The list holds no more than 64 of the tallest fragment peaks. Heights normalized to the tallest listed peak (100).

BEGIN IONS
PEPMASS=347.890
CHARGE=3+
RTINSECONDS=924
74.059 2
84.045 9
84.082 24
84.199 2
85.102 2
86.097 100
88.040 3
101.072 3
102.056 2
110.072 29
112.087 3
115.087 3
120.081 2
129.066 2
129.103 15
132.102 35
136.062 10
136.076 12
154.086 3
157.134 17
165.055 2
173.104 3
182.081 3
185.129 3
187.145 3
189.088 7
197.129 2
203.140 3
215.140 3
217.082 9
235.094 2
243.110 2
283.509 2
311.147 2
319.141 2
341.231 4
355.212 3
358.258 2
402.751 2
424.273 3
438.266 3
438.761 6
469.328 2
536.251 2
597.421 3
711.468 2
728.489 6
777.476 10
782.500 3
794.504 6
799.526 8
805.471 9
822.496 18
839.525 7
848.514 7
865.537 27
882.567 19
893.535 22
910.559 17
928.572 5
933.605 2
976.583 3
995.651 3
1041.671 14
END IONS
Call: ALRKKNQAL (very strong, 99%)
Mods: none; Chemical formula: C45H84N16O12; Monoisotopic mass: 1040.6455 Da; Matched intensity: 54%; Bonds covered: 7 of 8; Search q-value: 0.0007; Protein match: Coiled-coil domain-containing protein 9B (CCDC9B, Q6ZUT6); Residues: 72-80; Species: Homo sapiens; Neutral mass: 1040.648 Da; Order taken from the database: A1-L2
Annotation: 86.097 -> immonium L/I, 132.102 -> y1, 84.082 -> immonium K-NH3, 893.535 -> b8-NH3, 882.567 -> a8, 822.496 -> b7-NH3, 910.559 -> b8, 157.134 -> a2, 84.045 -> immonium Q-NH3, 839.525 -> b7, 341.231 -> b3, 185.129 -> b2, 203.140 -> y2, 112.087 -> immonium R-NH3, 101.072 -> immonium Q, 597.421 -> b5, 469.328 -> b4, 711.468 -> b6, 243.110 -> NQ internal

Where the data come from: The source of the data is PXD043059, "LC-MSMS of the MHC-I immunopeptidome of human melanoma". Origin (species): Homo sapiens. The peptides were measured without protease digestion. Instrument = orbitrap.